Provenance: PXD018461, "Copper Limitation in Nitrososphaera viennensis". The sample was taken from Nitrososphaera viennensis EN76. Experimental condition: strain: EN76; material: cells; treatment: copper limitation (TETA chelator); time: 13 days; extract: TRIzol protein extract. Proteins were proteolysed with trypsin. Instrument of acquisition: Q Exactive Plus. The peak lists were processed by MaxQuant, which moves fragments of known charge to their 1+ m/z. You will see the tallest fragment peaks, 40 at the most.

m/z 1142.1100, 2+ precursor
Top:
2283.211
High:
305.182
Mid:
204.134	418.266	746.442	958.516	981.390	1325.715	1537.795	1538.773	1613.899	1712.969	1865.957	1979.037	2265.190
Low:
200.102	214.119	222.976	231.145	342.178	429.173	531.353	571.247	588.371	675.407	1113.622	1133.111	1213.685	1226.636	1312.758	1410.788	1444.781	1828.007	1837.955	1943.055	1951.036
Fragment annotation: 204.134: y2 +GK, 305.182: y3 +T, 418.266: y4 +L, 531.353: y5 +L, 588.371: y6 +G, 675.407: y7 +S, 746.442: y8 +A, 958.516: y10 +PD, 1213.685: y12 +RV, 1312.758: y13 +V, 1613.899: y16 +GIM, 1712.969: y17 +V, 1828.007: y18 +D, 214.119: b3 +AAA, 342.178: b4 +Q, 571.247: b6 +ND, 1226.636: b12, 1325.715: b13 +V, 1537.795: b15 +PD, 1865.957: b19, 1979.037: b20 +L, 1837.955: a19, 1951.036: a20, 1133.111: prec-H2O++, 2283.211: prec, 200.102: AQ internal, 429.173: AQND internal
Match: AAAQNDVGIMVRVPDASGLLTGK - 99%
Modified residues: none
Precursor mass error: +0.1 ppm
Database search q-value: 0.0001
From protein: Voltage-gated potassium channel beta subunit family protein (NVIE_029640, A0A060HW33)
Observed mass: 2282.205 Da